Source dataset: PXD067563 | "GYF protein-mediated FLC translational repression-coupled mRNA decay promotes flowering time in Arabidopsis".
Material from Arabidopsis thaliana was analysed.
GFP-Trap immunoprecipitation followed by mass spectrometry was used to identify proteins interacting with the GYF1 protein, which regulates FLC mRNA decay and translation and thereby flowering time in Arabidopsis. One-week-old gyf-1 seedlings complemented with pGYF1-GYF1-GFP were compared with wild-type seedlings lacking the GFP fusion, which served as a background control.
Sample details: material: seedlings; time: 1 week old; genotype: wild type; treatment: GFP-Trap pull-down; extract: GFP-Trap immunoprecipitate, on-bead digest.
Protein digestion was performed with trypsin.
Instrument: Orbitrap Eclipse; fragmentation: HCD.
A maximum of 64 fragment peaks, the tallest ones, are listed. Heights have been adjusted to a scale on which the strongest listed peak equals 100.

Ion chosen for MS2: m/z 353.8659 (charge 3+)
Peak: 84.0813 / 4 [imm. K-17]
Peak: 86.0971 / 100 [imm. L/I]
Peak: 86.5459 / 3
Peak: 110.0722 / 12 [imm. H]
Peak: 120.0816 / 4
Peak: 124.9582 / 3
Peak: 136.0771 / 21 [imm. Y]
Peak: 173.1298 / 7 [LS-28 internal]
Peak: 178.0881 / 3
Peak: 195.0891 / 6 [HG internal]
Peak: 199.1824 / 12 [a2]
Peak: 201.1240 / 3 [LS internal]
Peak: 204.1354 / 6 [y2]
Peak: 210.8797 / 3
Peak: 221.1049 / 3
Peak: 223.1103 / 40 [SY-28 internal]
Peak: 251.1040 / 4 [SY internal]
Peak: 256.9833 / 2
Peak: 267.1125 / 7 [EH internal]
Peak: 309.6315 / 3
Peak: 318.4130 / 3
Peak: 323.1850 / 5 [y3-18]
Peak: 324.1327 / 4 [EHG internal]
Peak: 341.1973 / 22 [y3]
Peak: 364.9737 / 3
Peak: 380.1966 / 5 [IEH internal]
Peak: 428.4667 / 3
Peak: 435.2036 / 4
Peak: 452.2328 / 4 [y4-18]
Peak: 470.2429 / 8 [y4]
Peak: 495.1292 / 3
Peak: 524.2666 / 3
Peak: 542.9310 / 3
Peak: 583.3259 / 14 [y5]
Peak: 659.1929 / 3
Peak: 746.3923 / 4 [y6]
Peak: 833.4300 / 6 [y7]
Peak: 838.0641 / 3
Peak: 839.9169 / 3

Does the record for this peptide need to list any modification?
None to report.

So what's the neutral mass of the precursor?
The neutral mass is 1058.576 Da, from (m/z − 1.00728) × 3.

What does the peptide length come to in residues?
The peptide is 9 residues long.

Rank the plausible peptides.
ILSYIEHGK, probability 0.99

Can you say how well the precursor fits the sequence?
Using the theoretical m/z of 353.8660, one obtains an error of -0.2 ppm.

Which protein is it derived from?
Aldehyde dehydrogenase family 2 member C4 (ALDH2C4, Q56YU0), residues 353 to 361 (not unique: other genes encoding it, 1).

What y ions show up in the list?
y2, y3, y4, y5, y6 and y7.

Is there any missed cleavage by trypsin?
The peptide contains none.